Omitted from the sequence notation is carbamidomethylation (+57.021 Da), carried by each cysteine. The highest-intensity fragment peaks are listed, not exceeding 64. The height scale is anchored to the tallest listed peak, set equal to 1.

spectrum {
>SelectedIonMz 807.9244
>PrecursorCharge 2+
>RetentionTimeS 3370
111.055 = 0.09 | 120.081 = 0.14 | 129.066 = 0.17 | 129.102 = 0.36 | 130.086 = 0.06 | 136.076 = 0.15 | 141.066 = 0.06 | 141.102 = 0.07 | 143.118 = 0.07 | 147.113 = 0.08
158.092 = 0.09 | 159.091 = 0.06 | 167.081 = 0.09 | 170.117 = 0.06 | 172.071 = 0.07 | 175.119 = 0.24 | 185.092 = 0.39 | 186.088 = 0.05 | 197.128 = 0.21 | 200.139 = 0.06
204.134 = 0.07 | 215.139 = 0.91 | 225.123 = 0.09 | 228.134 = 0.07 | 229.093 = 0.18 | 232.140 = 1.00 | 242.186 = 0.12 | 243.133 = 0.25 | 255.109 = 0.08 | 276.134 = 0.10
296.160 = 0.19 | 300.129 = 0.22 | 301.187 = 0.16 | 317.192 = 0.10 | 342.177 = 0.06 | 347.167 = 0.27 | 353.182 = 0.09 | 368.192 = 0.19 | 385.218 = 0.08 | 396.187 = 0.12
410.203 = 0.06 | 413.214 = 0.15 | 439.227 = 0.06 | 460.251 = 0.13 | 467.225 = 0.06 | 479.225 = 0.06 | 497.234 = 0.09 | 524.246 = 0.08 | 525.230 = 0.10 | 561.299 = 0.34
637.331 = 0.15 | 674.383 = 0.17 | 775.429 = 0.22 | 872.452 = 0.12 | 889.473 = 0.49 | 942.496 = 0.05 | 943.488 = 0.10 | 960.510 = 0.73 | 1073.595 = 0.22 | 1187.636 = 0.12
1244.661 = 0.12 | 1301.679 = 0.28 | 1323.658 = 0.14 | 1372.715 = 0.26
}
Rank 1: EIAGGNLANTLTIDGR
Confidence: almost certain
Mods: none
Calculated monoisotopic mass: 1613.8373 Da
Precursor mass error: -1.9 ppm
Cleavages seen: 14 of 15
Taxon: Escherichia coli
Precursor neutral mass: 1613.834 Da
Stretches of unproven order: E1-I2
Peak annotations: 129.066 [internal AG], 158.092 [y1-17], 172.071 [internal GN], 175.119 [y1], 186.088 [internal AN], 200.139 [internal NL-28], 215.139 [a2], 225.123 [b2-18], 228.134 [internal NL], 229.093 [internal GGN], 232.140 [y2], 243.133 [b2], 296.160 [b3-18], 300.129 [internal AGGN], 342.177 [internal GGNL], 347.167 [y3], 353.182 [b4-18], 410.203 [b5-18], 413.214 [internal NLAN], 460.251 [y4], 524.246 [b6-18], 525.230 [b6-17], 561.299 [y5], 637.331 [b7-18], 674.383 [y6], 775.429 [y7], 872.452 [y8-17], 889.473 [y8], 942.496 [y9-18], 943.488 [y9-17], 960.510 [y9], 1073.595 [y10], 1187.636 [y11], 1244.661 [y12], 1301.679 [y13], 1372.715 [y14]

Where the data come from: The sample comes from Escherichia coli. Digestion was done with trypsin. The peptide ions were fragmented by HCD; the mass spectrometer was Q Exactive.